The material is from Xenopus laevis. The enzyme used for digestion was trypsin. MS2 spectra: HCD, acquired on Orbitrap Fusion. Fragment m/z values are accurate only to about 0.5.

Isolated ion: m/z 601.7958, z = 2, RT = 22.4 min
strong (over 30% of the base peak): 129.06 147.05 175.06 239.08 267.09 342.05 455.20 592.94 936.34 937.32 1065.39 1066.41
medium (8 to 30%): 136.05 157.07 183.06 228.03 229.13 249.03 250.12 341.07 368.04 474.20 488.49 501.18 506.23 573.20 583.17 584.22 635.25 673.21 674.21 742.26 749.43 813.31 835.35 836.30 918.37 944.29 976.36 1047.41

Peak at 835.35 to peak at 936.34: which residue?
The distance between the peaks is 100.99, which fits the residue mass of threonine (T), 101.05.

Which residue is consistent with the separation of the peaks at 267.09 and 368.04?
The gap comes to 100.95. The residue that fits is threonine (T), residue mass 101.05.

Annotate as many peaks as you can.
936.34 y8, 267.09 b2, 1065.39 y9, 1066.41 y9 M+1, 239.08 a2, 592.94 parent-H2O^2, 455.20 b4, 175.06 y1, 249.03 b2-H2O, 835.35 y7, 157.07 y1-H2O, 506.23 y4, 836.30 y7 M+1, 1047.41 y9-H2O, 635.25 y5, 368.04 b3, 918.37 y8-H2O

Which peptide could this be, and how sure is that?
HETSLETVMR (secure, 99%)

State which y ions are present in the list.
y1, y4, y5, y7, y8 and y9.